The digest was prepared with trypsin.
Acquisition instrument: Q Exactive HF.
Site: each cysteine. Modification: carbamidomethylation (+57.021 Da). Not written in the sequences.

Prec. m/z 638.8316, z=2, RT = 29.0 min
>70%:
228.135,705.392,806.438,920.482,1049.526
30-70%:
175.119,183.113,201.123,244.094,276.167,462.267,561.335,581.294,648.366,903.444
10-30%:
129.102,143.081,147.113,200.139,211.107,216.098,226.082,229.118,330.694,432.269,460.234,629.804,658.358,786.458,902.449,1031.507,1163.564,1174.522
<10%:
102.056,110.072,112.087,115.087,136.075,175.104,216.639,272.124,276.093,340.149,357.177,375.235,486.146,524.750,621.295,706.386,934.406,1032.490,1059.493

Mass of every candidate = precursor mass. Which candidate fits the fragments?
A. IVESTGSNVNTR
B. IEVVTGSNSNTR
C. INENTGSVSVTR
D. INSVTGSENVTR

Option C. Matching b and y ions: 3 for A, 3 for B, 13 for C and 6 for D.

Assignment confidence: confident, 99%
Fragment assignments:
  175.119 y1
  276.167 y2
  375.235 y3
  462.267 y4
  561.335 y5
  648.366 y6
  705.392 y7
  806.438 y8
  920.482 y9
  1049.526 y10
  1163.564 y11
  228.135 b2
  357.177 b3
  903.444 y9-17
  1031.507 y10-18
  1032.490 y10-17
  211.107 b2-17
  340.149 b3-17
  200.139 a2
  183.113 internal VT-18
  201.123 internal VT
  216.098 internal NT
  226.082 internal NE-18
  244.094 internal NE
  102.056 imm. E
  112.087 imm. R-17